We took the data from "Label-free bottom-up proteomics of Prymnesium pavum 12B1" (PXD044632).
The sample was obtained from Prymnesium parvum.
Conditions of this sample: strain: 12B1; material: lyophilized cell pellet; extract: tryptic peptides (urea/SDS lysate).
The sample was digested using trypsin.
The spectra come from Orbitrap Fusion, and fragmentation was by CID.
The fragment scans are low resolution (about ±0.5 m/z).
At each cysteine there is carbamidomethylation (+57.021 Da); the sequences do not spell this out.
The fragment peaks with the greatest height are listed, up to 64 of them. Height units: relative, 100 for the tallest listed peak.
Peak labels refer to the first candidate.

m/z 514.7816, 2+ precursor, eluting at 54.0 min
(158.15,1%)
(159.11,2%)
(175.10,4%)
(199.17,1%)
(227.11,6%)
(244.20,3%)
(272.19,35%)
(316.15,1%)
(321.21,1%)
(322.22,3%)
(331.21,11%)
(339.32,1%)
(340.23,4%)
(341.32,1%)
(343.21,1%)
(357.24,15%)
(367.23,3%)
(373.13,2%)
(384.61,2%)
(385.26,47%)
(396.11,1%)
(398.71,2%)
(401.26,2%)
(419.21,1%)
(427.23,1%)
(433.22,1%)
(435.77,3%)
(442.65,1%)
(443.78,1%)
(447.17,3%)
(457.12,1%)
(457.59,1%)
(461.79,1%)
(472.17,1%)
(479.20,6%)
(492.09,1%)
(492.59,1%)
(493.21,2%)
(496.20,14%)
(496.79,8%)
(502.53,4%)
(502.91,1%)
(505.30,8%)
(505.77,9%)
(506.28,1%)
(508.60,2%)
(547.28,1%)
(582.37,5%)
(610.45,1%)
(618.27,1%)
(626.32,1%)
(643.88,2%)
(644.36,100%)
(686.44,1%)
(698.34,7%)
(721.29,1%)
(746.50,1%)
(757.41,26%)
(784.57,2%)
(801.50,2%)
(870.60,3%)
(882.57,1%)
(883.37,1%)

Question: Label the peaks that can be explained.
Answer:
a3 244.20
b3 272.19
y3 331.21
a4 357.24
b4-H2O 367.23
b4 385.26
y8^2 435.77
precursor-H2O^2 505.77
y6 644.36
b7 698.34
y7 757.41
y8 870.60

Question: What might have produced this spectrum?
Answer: TGLLPTDPSK
Match probability: 0.99

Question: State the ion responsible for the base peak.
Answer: m/z 644.36 is y6: the last 6 residues (PTDPSK), charge 1+.